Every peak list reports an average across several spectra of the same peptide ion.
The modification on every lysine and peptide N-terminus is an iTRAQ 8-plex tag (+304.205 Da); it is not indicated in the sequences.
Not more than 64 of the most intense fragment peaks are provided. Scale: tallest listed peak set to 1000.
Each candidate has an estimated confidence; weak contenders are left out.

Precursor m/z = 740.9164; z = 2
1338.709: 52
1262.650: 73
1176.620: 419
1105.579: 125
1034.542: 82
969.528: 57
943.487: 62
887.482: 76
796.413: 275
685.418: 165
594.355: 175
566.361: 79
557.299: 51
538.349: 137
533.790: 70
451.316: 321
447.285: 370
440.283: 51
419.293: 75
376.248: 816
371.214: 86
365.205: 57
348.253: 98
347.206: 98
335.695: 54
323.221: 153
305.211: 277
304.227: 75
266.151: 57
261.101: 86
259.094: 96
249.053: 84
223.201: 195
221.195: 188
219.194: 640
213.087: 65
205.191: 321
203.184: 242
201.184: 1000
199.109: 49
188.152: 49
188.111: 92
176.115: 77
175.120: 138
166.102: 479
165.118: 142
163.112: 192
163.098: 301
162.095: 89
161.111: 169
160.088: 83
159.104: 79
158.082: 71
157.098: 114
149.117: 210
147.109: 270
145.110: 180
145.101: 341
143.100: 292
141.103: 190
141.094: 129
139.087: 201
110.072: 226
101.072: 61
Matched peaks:
mz,ion
305.21,whole tag
348.25,a1
376.25,b1
419.29,a2
447.29,b2
451.32,y1
538.35,y2
566.36,a3
594.36,b3
685.42,y3
796.41,b5
887.48,y5
943.49,b6
1034.54,y6
1105.58,y7
Proposed sequence: AAFSDFSK (high, 99%)
Modifications: only the fixed ones; Elemental formula: C54[13C]14H105N15[15N]2O19; Calculated monoisotopic mass: 1479.8183 Da; Source protein: Outer membrane protein assembly factor BamD (bamD, P0AC02); Residues: 142-149; Taxon: Escherichia coli; Order not fixed by the main ion series: S4-D5

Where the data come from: This one is from Escherichia coli. Frag. method: HCD.